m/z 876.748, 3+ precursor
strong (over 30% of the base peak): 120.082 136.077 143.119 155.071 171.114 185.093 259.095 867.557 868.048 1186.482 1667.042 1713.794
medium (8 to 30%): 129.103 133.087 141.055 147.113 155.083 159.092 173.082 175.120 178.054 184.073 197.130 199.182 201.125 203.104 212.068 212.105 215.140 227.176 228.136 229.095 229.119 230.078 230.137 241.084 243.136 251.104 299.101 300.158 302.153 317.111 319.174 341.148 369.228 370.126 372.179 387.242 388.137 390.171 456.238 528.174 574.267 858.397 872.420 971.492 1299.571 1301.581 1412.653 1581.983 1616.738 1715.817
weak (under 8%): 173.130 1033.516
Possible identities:
1. GIEEEEILPGFILCDPSNLCHSGR (likely)
Neutral mass: 2627.222 Da
Fragment ions:
120.082: F immonium
143.119: a2
171.114: b2
175.120: y1
300.158: b3
302.153: y3-NH3
319.174: y3
456.238: y4
858.397: y16++
971.492: y18++
1301.581: y12
1715.817: y16

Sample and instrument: The sample was taken from Homo sapiens. Recorded for this sample: strain: Jurkat clone E6-1; material: cells; medium: RPMI-1640 with 10% FBS. For digestion, trypsin was used. For these measurements the instrument was Q Exactive. Fragments with a clear isotope pattern were recalculated as singly charged ions.